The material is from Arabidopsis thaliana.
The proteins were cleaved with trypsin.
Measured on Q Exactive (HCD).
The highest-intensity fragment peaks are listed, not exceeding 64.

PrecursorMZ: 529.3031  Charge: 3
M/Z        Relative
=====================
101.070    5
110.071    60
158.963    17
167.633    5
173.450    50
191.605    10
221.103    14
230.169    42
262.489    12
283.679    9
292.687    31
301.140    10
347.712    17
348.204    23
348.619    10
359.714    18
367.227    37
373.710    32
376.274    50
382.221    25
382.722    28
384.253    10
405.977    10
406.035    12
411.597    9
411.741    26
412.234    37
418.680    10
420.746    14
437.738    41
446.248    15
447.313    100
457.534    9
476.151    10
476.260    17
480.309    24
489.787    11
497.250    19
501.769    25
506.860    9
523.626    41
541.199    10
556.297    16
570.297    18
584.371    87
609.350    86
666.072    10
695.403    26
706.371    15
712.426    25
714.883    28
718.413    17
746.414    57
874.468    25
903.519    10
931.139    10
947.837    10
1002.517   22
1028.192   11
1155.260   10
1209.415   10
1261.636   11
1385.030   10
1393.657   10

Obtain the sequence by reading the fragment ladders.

Neutral precursor mass: 1584.887 Da, from m/z 529.3031 at charge 3+.

y ions: C-terminus first, starting mass water plus a proton (19.018):
y1 376.274: +357.256 = K(+229.16)
y2 447.313: +71.039 = A
y3 584.371: +137.058 = H
y4 712.426: +128.055 = Q
Subtracting the last y ion from MH+: 873.47 = a gap, left open

b fragments, read from the N-terminus, starting with one proton (1.007):
b1 367.227: +366.220 = H with the terminal +229.16
b2 480.309: +113.082 = L/I
b3 609.350: +129.041 = E
b4 746.414: +137.064 = H
b5 874.468: +128.054 = Q
b6 1002.517: +128.049 = Q
Between the last b ion and the whole peptide (MH+ - H2O): 565.37 = a gap, left open

The peptide [TMT6plex]-HLEHQQHAK[TMT6plex] is the match, with a theoretical mass of 1584.889 Da. Note that the steps do not separate L from I.

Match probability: 99%
Fragment matches: {"immonium Q": 101.07, "immonium H": 110.07, "tag ion": 230.17, "y3²⁺": 292.69, "y4-NH3²⁺": 348.20, "b1": 367.23, "b4²⁺": 373.71, "y1": 376.27, "y5-NH3²⁺": 412.23, "y5²⁺": 420.75, "b5²⁺": 437.74, "y2": 447.31, "b2": 480.31, "b6²⁺": 501.77, "p-NH3³⁺": 523.63, "b7²⁺": 570.30, "y3": 584.37, "b3": 609.35, "y4-NH3": 695.40, "y4": 712.43, "a4": 718.41, "b4": 746.41, "b5": 874.47, "b6": 1002.52}